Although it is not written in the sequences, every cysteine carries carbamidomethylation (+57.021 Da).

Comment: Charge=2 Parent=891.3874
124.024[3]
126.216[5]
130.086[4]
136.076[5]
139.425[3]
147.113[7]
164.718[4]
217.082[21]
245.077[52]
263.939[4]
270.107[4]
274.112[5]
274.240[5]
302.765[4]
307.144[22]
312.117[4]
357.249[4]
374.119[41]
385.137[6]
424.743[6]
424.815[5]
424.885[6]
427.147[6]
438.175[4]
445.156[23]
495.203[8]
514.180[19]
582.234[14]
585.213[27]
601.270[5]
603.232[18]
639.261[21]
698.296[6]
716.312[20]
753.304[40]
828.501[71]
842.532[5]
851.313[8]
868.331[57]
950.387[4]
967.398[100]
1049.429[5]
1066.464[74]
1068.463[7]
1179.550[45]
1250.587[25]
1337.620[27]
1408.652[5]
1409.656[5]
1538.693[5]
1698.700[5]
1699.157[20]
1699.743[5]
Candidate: DEEASALVVDNGSGMCK (near certain, 99%)
Modified residues: only the fixed ones | Formula: C70H116N20O30S2 | Precursor error: -0.3 ppm | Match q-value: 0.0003 | Protein: Actin, larval muscle (Act79B, P02574) | Residues: 3-19 | Taxon: Drosophila melanogaster | Precursor neutral mass: 1780.760 Da | Order taken from the database: D1-E2, G14-M15
Explained peaks:
| m/z | ion |
|---|---|
| 967.398 | y9 |
| 1066.464 | y10 |
| 868.331 | y8 |
| 245.077 | b2 |
| 1179.550 | y11 |
| 374.119 | b3 |
| 753.304 | y7 |
| 585.213 | b6-H2O |
| 1337.620 | y13 |
| 1250.587 | y12 |
| 445.156 | b4 |
| 307.144 | y2 |
| 217.082 | a2 |
| 639.261 | y6 |
| 716.312 | b7 |
| 514.180 | b5-H2O |
| 603.232 | b6 |
| 582.234 | y5 |
| 495.203 | y4 |
| 851.313 | y8-NH3 |
| 147.113 | y1 |
| 698.296 | b7-H2O |
| 427.147 | b4-H2O |
| 1409.656 | y14 M+1 |
| 1049.429 | y10-NH3 |
| 1408.652 | y14 |
| 130.086 | y1-NH3 |

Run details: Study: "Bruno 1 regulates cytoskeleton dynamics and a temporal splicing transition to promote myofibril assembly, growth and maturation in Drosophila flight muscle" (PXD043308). This one is from Drosophila melanogaster. Sample details: material: flight muscle. Digestion was done with trypsin. The mass spectrometer used was Q Exactive HF, with HCD as the fragmentation method.